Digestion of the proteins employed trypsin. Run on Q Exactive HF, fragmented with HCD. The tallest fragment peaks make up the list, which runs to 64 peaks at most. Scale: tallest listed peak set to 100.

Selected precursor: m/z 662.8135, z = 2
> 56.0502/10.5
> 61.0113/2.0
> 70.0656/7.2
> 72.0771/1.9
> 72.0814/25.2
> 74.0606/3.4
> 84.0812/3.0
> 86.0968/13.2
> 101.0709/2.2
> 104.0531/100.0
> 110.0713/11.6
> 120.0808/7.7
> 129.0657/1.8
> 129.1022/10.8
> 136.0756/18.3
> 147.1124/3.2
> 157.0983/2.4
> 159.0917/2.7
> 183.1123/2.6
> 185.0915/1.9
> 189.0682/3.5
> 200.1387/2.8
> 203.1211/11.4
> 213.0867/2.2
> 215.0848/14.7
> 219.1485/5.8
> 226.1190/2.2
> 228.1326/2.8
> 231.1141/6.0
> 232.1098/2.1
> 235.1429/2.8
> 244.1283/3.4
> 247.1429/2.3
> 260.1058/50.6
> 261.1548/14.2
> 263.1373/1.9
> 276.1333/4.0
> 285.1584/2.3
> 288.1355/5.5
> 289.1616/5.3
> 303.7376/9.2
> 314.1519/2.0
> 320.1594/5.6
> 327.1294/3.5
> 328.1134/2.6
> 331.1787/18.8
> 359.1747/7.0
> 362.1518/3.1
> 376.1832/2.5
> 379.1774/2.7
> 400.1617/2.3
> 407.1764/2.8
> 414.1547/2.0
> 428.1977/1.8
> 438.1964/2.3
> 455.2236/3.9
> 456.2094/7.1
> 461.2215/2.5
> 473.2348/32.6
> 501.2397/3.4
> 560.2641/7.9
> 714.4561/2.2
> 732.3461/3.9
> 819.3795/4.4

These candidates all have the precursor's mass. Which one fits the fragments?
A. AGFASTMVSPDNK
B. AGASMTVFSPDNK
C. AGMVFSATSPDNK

C.

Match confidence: firm, 99%
Labelled peaks: 70.07 (imm. P) | 72.08 (imm. V) | 74.06 (imm. T) | 84.08 (imm. K-NH3) | 101.07 (a2) | 104.05 (imm. M) | 120.08 (imm. F) | 129.07 (b2) | 129.10 (y1-H2O) | 147.11 (y1) | 157.10 (int(SP-CO)) | 185.09 (int(SP)) | 189.07 (int(GM)) | 203.12 (int(MV-CO)) | 213.09 (int(PD)) | 219.15 (int(VF-CO)) | 231.11 (int(MV)) | 232.11 (a3) | 244.13 (y2-NH3) | 247.14 (int(VF)) | 260.11 (b3) | 261.15 (y2) | 288.14 (int(GMV)) | 327.13 (int(PDN)) | 331.18 (a4) | 359.17 (b4) | 376.18 (y3) | 455.22 (y4-H2O) | 456.21 (y4-NH3) | 473.23 (y4) | 560.26 (y5) | 732.35 (y7) | 819.38 (y8)